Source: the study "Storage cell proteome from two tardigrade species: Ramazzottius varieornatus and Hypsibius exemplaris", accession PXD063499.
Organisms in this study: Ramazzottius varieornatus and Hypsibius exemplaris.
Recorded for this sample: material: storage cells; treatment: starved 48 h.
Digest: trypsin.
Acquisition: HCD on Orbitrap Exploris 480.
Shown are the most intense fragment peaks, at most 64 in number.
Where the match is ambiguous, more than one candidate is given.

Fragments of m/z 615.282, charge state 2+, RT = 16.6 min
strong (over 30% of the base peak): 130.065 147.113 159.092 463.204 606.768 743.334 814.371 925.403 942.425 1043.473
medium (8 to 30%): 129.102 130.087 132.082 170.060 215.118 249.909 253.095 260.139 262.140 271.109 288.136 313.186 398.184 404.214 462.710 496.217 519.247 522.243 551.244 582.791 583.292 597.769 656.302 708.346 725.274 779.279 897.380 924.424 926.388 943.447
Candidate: WTQASHDAADK
How sure: almost certain
Competing matches: none
PTMs: none
Formula: C52H76N16O19
Bonds covered: 10 of 10
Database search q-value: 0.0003
From protein: LEA2 (RvY_18279-1, A0A1D1WA76)
Protein positions: 74-84
Species: Ramazzottius varieornatus
Precursor neutral mass: 1228.549 Da
Order not fixed by the main ion series: none
Peaks accounted for: 129.102: y1-H2O+ | 130.087: y1-NH3+ | 147.113: y1+ | 159.092: imm W | 253.095: internal HD | 260.139: a2+ | 262.140: y2+ | 288.136: b2+ | 398.184: b3-H2O+ | 404.214: y4+ | 462.710: y9-H2O++ | 463.204: y9-NH3++ | 519.247: y5+ | 522.243: y10++ | 606.768: parent-NH3++ | 656.302: y6+ | 743.334: y7+ | 814.371: y8+ | 897.380: b8+ | 924.424: y9-H2O+ | 925.403: y9-NH3+ | 942.425: y9+ | 1043.473: y10+